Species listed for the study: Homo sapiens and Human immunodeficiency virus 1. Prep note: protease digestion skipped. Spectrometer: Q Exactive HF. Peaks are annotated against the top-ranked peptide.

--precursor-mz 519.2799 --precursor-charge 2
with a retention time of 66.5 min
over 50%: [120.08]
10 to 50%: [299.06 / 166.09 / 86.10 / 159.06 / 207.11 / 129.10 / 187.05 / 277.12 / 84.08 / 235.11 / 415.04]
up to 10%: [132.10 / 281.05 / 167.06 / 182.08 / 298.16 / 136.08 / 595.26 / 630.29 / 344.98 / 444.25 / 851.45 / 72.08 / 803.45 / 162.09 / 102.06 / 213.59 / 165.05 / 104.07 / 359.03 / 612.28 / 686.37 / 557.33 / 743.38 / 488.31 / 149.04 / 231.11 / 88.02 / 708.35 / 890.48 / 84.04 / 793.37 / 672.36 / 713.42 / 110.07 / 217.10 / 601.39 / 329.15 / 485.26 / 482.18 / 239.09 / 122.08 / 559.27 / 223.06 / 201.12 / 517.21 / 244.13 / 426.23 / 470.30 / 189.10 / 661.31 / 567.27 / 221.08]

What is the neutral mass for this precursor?
1036.545 Da = 2 × (m/z − 1.00728).

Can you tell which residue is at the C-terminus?
L/I = leucine or isoleucine.

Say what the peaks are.
84.08 = imm. K-NH3; 86.10 = imm. L/I; 120.08 = imm. F; 132.10 = y1; 207.11 = a2; 217.10 = b2-H2O; 235.11 = b2; 444.25 = int(SDLK); 470.30 = y4-H2O; 488.31 = y4; 601.39 = y5; 661.31 = b6-NH3; 793.37 = b7; 803.45 = y7; 890.48 = y8

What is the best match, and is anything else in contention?
FSSDLKDLL
Estimated confidence: confident, 99%

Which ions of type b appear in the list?
b2 and b7.

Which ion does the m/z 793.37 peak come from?
At m/z 793.37 the ion is b7, which denotes the first 7 residues (FSSDLKD), charge 1+.